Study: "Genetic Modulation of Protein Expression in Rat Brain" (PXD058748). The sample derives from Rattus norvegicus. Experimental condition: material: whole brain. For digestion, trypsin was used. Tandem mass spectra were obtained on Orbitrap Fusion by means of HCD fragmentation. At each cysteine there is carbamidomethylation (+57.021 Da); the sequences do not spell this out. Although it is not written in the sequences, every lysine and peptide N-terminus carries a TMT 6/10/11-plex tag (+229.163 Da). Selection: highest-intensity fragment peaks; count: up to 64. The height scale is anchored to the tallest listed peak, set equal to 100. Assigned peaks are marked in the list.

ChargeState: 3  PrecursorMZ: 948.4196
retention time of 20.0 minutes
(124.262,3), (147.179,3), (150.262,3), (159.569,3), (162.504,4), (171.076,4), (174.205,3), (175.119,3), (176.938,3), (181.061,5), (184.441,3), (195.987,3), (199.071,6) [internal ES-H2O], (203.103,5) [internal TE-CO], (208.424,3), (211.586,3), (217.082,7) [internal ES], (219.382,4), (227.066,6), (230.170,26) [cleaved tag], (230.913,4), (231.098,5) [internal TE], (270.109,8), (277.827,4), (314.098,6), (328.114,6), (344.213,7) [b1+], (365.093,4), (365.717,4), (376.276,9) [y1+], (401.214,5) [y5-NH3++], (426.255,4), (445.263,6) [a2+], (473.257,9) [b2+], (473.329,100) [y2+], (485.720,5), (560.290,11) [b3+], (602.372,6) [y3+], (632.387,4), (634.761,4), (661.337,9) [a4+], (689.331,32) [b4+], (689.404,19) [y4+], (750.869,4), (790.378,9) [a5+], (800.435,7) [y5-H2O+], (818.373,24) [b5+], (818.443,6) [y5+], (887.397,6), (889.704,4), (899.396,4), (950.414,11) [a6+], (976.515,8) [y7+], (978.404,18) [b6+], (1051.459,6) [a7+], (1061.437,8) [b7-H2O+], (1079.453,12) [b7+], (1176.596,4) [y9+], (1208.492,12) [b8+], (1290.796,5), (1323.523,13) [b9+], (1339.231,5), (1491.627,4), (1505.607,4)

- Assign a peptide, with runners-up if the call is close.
  NESEECTEDTDQAEGTESEPK (firm)

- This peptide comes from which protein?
  Zinc finger and BTB domain containing 20 (Zbtb20, D4A1U1), residues 370 to 390.